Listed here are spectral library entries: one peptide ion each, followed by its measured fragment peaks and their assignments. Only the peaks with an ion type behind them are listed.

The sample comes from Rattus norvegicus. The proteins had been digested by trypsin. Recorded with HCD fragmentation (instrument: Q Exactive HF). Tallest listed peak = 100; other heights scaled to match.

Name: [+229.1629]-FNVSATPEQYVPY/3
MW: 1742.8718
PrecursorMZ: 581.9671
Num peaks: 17
101.072 25 Q immonium
102.056 14 E immonium
120.081 58 F immonium
136.076 47 Y immonium
230.171 50 whole tag
279.134 100 y2
355.161 40 int. PEQ
491.285 12 b2
518.226 11 int. PEQY
590.354 15 b3
659.371 7 b4-H2O
677.381 19 b4
730.413 10 b5-H2O
748.423 22 b5
831.457 7 b6-H2O
849.468 40 b6
1203.620 6 b9
Chance of being right: 99%

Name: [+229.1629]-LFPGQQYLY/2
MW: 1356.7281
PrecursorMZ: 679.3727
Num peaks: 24
101.072 32 Q immonium
120.081 32 F immonium
136.076 100 Y immonium
182.082 9 y1
230.171 21 whole tag
257.125 3 int. QQ
264.134 5 int. QY-CO
277.155 4 y2-H2O
283.140 19 int. PGQ
292.129 3 int. QY
295.165 11 y2
315.260 4 a1
343.255 16 b1
411.197 12 int. PGQQ
462.328 4 a2
490.324 90 b2
644.398 29 b4
744.460 5 a5
772.457 41 b5
872.521 8 a6
883.497 13 b6-NH3
900.516 58 b6
1035.577 7 a7
1063.579 16 b7
Chance of being right: 99%

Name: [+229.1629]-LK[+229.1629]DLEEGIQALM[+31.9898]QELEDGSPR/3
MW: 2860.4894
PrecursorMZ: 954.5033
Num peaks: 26
230.171 12 whole tag
255.146 13 y2-NH3
272.172 35 y2
359.204 7 y3
408.274 83 b3^2+
416.226 100 y4
464.817 8 b4^2+
529.337 36 b5^2+
531.253 36 y5
593.859 44 b6^2+
622.369 69 b7^2+
660.295 30 y6
678.911 69 b8^2+
742.939 39 b9^2+
773.380 44 y7
778.461 44 b10^2+
815.539 15 b3
835.001 16 b11^2+
902.421 36 y8
948.508 30 parent-H2O^3+
1030.479 42 y9
1045.059 11 b14^2+
1057.670 14 b5
1186.716 10 b6
1243.729 12 b7
1356.817 20 b8
Chance of being right: 90%

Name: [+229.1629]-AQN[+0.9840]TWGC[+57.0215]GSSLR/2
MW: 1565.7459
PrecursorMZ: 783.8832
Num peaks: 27
112.087 2 R-NH3 immonium
158.092 4 y1-NH3
175.119 26 y1
230.171 23 whole tag
271.176 4 y2-NH3
273.213 8 a1
288.203 2 y2
301.208 24 b1
358.208 3 y3-NH3
401.269 5 a2
429.267 18 b2
519.287 3 y5
544.294 100 b3
645.341 9 b4
736.342 4 y7
774.877 14 parent-H2O^2+
775.376 17 parent-NH3^2+
831.418 5 b5
888.451 5 b6
922.421 5 y8
1005.454 2 y9-H2O
1023.471 72 y9
1120.477 3 y10-H2O
1138.493 13 y10
1261.545 3 b10-H2O
1266.554 7 y11
1279.552 4 b10
Chance of being right: 99%